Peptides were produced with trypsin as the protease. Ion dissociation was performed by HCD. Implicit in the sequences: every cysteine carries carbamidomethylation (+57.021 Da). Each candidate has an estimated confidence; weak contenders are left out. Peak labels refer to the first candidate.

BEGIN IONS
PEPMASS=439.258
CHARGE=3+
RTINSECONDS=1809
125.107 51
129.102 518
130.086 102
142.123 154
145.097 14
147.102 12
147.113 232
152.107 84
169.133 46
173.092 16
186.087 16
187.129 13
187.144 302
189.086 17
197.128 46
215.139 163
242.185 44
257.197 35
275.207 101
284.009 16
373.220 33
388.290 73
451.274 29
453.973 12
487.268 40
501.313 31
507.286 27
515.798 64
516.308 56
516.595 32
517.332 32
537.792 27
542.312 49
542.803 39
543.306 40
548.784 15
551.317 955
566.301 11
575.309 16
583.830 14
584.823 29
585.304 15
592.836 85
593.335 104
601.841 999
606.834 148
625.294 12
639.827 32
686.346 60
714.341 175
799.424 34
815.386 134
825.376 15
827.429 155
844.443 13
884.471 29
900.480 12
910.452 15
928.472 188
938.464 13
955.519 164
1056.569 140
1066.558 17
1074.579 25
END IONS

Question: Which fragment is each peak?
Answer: 129.102 y1-H2O+, 130.086 y1-NH3+, 145.097 int TA-CO, 147.113 y1+, 173.092 int TA, 187.144 a2+, 197.128 b2-H2O+, 215.139 b2+, 242.185 int LK, 257.197 y2-H2O+, 275.207 y2+, 388.290 y3+, 451.274 y7++, 507.286 y8-NH3++, 515.798 y8++, 517.332 y4+, 542.312 y9-H2O++, 542.803 y9-NH3++, 543.306 y9-NH3++ 13C, 551.317 y9++, 592.836 y10-H2O++, 593.335 y10-H2O++ 13C, 601.841 y10++, 799.424 b7+, 900.480 a8+, 910.452 b8-H2O+, 928.472 b8+

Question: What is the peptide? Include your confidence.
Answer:
#1 LTAERVEELKK, confident, 99%